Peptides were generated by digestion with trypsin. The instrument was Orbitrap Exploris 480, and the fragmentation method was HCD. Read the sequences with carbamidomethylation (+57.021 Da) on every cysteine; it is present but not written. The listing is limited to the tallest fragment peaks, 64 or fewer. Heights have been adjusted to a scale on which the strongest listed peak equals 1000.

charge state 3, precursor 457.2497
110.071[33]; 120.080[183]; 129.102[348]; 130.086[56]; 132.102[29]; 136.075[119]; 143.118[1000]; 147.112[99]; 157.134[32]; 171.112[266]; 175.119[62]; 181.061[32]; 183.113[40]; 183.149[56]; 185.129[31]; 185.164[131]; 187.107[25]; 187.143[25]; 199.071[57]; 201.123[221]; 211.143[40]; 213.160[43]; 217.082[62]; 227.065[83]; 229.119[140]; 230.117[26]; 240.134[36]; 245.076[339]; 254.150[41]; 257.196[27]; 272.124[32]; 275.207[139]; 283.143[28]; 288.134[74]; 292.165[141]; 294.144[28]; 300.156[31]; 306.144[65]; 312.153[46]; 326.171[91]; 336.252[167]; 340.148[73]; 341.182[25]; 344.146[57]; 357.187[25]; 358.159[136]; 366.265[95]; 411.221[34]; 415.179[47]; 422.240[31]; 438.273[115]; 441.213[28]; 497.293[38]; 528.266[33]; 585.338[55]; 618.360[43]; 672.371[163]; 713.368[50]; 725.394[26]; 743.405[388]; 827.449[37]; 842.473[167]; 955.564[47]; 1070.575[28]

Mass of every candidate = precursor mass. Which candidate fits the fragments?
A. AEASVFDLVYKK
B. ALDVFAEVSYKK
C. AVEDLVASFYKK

Answer: C

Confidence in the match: high, 99%
Ion assignments: 147.112 [y1], 275.207 [y2], 438.273 [y3], 585.338 [y4], 672.371 [y5], 743.405 [y6], 842.473 [y7], 955.564 [y8], 1070.575 [y9], 171.112 [b2], 300.156 [b3], 415.179 [b4], 528.266 [b5], 129.102 [y1-H2O], 130.086 [y1-NH3], 257.196 [y2-H2O], 725.394 [y6-H2O], 143.118 [a2], 185.164 [internal-LV-CO], 201.123 [internal-VE-CO], 213.160 [internal-LV], 217.082 [internal-ED-CO], 227.065 [internal-ED-H2O], 229.119 [internal-VE], 245.076 [internal-ED], 288.134 [internal-ASF-H2O], 292.165 [internal-YK], 306.144 [internal-ASF], 340.148 [internal-EDL-H2O], 344.146 [internal-VED], 358.159 [internal-EDL], 120.080 [immonium F], 136.075 [immonium Y]